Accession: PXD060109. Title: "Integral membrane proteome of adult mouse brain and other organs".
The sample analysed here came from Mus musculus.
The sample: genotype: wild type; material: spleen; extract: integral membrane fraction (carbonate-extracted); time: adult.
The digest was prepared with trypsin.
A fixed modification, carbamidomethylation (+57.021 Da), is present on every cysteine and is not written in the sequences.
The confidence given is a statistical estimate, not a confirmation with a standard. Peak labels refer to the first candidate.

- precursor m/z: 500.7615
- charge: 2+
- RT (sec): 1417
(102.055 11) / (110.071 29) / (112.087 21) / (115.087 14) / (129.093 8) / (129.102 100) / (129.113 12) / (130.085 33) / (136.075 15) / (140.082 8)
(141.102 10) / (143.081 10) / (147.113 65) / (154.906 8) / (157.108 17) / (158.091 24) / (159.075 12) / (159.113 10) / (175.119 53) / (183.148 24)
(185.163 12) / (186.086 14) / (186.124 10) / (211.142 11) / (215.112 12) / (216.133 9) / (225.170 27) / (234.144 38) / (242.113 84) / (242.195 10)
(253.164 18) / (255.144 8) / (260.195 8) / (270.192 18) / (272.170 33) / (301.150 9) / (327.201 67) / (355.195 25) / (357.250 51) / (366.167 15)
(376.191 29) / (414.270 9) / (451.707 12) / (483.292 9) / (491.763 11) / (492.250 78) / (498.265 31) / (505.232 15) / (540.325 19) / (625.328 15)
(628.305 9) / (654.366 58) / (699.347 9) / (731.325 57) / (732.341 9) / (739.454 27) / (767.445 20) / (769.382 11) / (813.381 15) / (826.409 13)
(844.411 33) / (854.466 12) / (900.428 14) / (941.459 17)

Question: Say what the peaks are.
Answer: y1 +R (175.12) | y4 +SGG (376.19) | y5 +E (505.23) | y7 +PE (731.33) | y7++ (366.17) | y8 +L (844.41) | b2 +RL (270.19) | b5 +PEE (625.33) | b7 +SG (769.38) | b8 +G (826.41) | y1-H2O (157.11) | y1-NH3 (158.09) | y2-NH3 (215.11) | b2-NH3 (253.16) | a1 (129.11) | a2 (242.20) | precursor-H2O++ (491.76) | precursor-NH3++ (492.25) | Imm-E (102.06) | Imm-R-NH3 (112.09)

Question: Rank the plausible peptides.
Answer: RLPEESGGR
Estimated confidence: 99%

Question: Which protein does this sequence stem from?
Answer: RNA-binding protein 15 (Rbm15, Q0VBL3), residues 642 to 650.